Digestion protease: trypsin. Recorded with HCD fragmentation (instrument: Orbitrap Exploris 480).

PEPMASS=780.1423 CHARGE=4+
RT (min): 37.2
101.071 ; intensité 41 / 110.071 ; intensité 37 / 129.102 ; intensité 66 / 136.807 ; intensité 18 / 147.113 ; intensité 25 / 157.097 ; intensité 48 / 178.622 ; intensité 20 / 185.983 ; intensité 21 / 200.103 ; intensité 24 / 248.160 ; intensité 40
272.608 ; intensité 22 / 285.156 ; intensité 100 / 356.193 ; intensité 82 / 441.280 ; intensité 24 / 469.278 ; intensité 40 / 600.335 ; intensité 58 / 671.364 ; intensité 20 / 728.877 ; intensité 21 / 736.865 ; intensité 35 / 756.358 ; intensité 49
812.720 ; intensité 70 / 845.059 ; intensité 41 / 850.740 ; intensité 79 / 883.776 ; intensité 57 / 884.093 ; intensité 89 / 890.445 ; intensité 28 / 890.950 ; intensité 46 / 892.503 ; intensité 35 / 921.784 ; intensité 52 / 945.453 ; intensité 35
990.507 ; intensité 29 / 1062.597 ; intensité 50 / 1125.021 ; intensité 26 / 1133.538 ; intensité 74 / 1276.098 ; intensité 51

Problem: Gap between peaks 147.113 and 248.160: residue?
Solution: For a gap of 101.047, the match is threonine (T), with residue mass 101.048.

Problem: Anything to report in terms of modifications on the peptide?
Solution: None.

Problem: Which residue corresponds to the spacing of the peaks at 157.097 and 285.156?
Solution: Gap of 128.059 observed, consistent with residue mass 128.059 for glutamine (Q).

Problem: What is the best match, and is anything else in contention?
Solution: GVQALVNGLGDDAQHADDAAHGIITTDLTTK
Confidence: confident

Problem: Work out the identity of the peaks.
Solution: 101.071 -> Q immonium; 110.071 -> H immonium; 129.102 -> a2; 147.113 -> y1; 157.097 -> b2; 200.103 -> internal-QA; 248.160 -> y2; 285.156 -> b3; 356.193 -> b4; 441.280 -> a5; 469.278 -> b5; 600.335 -> y11++; 671.364 -> y13++; 728.877 -> y14++; 812.720 -> y24+++; 850.740 -> y25+++; 883.776 -> y26+++; 890.445 -> y17++; 890.950 -> y17++ isotope; 892.503 -> y8; 1062.597 -> y10; 1125.021 -> y22-NH3++; 1133.538 -> y22++